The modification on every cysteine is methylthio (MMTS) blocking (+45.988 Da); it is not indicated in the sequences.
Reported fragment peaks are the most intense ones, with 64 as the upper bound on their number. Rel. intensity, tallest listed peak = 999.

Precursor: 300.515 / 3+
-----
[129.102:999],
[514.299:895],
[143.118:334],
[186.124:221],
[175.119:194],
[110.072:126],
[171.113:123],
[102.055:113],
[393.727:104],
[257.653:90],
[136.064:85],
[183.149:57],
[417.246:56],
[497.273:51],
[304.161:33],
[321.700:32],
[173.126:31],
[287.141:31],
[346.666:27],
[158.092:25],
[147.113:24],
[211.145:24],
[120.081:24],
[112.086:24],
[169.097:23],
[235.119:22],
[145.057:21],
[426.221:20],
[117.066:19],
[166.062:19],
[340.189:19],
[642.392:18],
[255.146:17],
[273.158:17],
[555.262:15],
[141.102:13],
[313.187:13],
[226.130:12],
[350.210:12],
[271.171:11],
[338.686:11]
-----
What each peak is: {"175.119": "y(1) +R", "304.161": "y(2) +E", "417.246": "y(3) +I", "514.299": "y(4) +P", "257.653": "y(4) 2+", "642.392": "y(5) +K", "321.700": "y(5) 2+", "350.210": "y(6) 2+ +G", "393.727": "y(7) 2+ +S", "158.092": "y(1)-NH3", "497.273": "y(4)-NH3", "313.187": "y(5)-NH3 2+", "173.126": "a(2)", "255.146": "SGK-H2O internal", "273.158": "SGK internal", "340.189": "PIE internal", "102.055": "imm. E", "112.086": "imm. R-NH3"}
Putative peptide: ISGKPIER, 99%
Molecular formula: C39H70N12O12 | Theoretical neutral mass: 898.5236 Da | Explained intensity: 44% | Observed mass: 898.523 Da | Order not shown by the fragments: none

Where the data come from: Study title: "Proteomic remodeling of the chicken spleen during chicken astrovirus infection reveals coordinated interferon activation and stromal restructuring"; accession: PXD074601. The sample was sourced from Gallus gallus. Sample details: strain: specific-pathogen-free White Leghorn; material: spleen; time: 4 days post-infection. The digestion used trypsin. Instrument used: Q Exactive.